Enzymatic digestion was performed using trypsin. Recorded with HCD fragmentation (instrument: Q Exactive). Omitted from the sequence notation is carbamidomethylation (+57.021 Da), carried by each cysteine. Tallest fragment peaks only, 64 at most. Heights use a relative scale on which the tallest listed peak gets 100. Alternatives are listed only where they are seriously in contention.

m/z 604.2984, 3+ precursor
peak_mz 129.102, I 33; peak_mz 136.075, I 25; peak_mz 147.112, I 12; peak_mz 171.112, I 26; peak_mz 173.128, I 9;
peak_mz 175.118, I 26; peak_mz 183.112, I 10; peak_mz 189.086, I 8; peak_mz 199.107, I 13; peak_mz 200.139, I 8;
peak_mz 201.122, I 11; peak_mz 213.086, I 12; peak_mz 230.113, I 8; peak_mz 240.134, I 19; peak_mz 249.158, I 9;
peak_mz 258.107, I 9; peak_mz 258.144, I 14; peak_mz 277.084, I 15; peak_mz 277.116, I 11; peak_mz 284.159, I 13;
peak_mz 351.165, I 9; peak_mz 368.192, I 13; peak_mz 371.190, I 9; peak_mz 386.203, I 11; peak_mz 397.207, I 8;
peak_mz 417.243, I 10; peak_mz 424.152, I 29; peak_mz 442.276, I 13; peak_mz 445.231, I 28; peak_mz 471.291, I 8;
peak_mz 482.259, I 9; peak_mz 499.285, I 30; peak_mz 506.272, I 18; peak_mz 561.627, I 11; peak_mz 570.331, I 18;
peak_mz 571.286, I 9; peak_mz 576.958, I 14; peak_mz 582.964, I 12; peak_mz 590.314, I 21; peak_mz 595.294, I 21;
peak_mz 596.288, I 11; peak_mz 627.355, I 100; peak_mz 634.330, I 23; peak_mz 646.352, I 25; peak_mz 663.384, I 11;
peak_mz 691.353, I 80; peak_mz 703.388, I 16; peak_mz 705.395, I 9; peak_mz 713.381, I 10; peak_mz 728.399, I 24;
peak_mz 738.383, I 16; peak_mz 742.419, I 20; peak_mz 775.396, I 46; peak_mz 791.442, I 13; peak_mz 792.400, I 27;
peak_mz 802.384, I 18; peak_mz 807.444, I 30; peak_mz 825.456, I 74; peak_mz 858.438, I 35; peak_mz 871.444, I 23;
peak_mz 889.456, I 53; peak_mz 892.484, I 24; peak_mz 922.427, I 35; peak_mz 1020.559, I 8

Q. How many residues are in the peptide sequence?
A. Residues: 16.

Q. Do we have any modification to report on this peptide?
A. Yes, it is modified: oxidation on M7 and oxidation on M15.

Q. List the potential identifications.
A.
- KEQIFEM[Oxidation]PTGGAAIM[Oxidation]R	0.99

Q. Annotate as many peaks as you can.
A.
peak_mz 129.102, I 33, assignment ?; peak_mz 136.075, I 25, assignment ?; peak_mz 147.112, I 12, assignment ?; peak_mz 171.112, I 26, assignment ?; peak_mz 173.128, I 9, assignment ?;
peak_mz 175.118, I 26, assignment y1; peak_mz 183.112, I 10, assignment ?; peak_mz 189.086, I 8, assignment ?; peak_mz 199.107, I 13, assignment ?; peak_mz 200.139, I 8, assignment ?;
peak_mz 201.122, I 11, assignment ?; peak_mz 213.086, I 12, assignment ?; peak_mz 230.113, I 8, assignment ?; peak_mz 240.134, I 19, assignment b2-H2O; peak_mz 249.158, I 9, assignment ?;
peak_mz 258.107, I 9, assignment ?; peak_mz 258.144, I 14, assignment b2; peak_mz 277.084, I 15, assignment ?; peak_mz 277.116, I 11, assignment ?; peak_mz 284.159, I 13, assignment ?;
peak_mz 351.165, I 9, assignment ?; peak_mz 368.192, I 13, assignment b3-H2O; peak_mz 371.190, I 9, assignment EQI internal; peak_mz 386.203, I 11, assignment b3; peak_mz 397.207, I 8, assignment ?;
peak_mz 417.243, I 10, assignment ?; peak_mz 424.152, I 29, assignment FEM[Oxidation] internal; peak_mz 442.276, I 13, assignment y4-CH4SO; peak_mz 445.231, I 28, assignment y9^2+; peak_mz 471.291, I 8, assignment a4;
peak_mz 482.259, I 9, assignment b4-NH3; peak_mz 499.285, I 30, assignment b4; peak_mz 506.272, I 18, assignment y4; peak_mz 561.627, I 11, assignment ?; peak_mz 570.331, I 18, assignment y6-CH4SO;
peak_mz 571.286, I 9, assignment ?; peak_mz 576.958, I 14, assignment ?; peak_mz 582.964, I 12, assignment p-CH4SO^3+; peak_mz 590.314, I 21, assignment ?; peak_mz 595.294, I 21, assignment ?;
peak_mz 596.288, I 11, assignment ?; peak_mz 627.355, I 100, assignment y7-CH4SO; peak_mz 634.330, I 23, assignment y6; peak_mz 646.352, I 25, assignment b5; peak_mz 663.384, I 11, assignment ?;
peak_mz 691.353, I 80, assignment y7; peak_mz 703.388, I 16, assignment ?; peak_mz 705.395, I 9, assignment ?; peak_mz 713.381, I 10, assignment ?; peak_mz 728.399, I 24, assignment y8-CH4SO;
peak_mz 738.383, I 16, assignment ?; peak_mz 742.419, I 20, assignment ?; peak_mz 775.396, I 46, assignment b6; peak_mz 791.442, I 13, assignment ?; peak_mz 792.400, I 27, assignment y8;
peak_mz 802.384, I 18, assignment ?; peak_mz 807.444, I 30, assignment ?; peak_mz 825.456, I 74, assignment y9-CH4SO; peak_mz 858.438, I 35, assignment b7-CH4SO; peak_mz 871.444, I 23, assignment y9-H2O;
peak_mz 889.456, I 53, assignment y9; peak_mz 892.484, I 24, assignment ?; peak_mz 922.427, I 35, assignment b7; peak_mz 1020.559, I 8, assignment ?

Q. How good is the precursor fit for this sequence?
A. The calculated m/z comes out at 604.2991, for an error of -1.1 ppm.

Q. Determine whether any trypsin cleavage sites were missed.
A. 1 missed, following K1.

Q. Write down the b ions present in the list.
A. b2, b3, b4, b5, b6 and b7.

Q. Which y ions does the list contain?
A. y1, y4, y6, y7, y8 and y9.